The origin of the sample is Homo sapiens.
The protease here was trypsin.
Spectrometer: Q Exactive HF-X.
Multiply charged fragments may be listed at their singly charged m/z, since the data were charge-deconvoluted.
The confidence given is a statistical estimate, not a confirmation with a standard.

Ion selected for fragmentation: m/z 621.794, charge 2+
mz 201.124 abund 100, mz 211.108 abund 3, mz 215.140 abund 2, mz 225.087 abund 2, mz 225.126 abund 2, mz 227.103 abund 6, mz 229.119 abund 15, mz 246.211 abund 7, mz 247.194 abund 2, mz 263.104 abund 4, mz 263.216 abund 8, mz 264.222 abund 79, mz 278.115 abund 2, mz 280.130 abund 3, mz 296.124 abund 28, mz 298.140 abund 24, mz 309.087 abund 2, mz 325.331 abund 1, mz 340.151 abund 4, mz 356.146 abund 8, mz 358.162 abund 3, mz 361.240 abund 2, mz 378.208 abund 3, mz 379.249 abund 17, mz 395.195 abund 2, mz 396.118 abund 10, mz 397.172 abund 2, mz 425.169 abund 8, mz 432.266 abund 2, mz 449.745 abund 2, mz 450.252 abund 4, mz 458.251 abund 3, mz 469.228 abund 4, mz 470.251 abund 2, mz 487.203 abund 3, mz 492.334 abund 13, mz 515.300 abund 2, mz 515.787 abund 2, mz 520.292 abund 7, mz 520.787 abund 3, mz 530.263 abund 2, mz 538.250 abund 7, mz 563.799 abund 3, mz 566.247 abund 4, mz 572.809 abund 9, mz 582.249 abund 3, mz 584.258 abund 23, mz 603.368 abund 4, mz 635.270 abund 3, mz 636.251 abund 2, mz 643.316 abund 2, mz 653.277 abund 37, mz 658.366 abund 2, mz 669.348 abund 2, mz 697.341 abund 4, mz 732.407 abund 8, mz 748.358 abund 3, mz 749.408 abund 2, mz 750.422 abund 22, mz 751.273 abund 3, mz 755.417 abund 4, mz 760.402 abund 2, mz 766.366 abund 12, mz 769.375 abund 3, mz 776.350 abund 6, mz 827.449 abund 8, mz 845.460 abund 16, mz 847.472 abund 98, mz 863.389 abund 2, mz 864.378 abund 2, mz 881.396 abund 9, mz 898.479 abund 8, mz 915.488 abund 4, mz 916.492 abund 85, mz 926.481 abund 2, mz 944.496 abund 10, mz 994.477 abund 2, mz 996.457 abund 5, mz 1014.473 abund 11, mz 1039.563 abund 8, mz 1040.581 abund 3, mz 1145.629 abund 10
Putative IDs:
* DIS[Phospho]PEEIDLK[Label:2H(4)]: 99%
Elemental formula: C50H80[2H]4N11O23P
Theoretical neutral mass: 1241.5730 Da
Explained intensity: 74%
Bond coverage: 6 of 9
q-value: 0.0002
Organism: Homo sapiens
Peak identities:
mz,ion
201.124,a2
847.472,y7
916.492,y8-H3PO4
264.222,y2
653.277,b6-H3PO4
298.140,b3-H3PO4
584.258,int PEEID
750.422,y6
379.249,y3
229.119,b2
492.334,y4
766.366,b7-H3PO4
1014.473,y8
396.118,b3
881.396,b8-H3PO4
572.809,precursor-H3PO4++
356.146,int PEE
732.407,y6-H2O
246.211,y2-H2O
227.103,int PE
996.457,y8-H2O
603.368,y5-H2O
697.341,int PEEIDL
340.151,int EID-H2O
469.228,int PEEI
211.108,b2-H2O
358.162,int EID
487.203,int EEID
395.195,b4-H3PO4
994.477,b9-H3PO4
247.194,y2-NH3
361.240,y3-H2O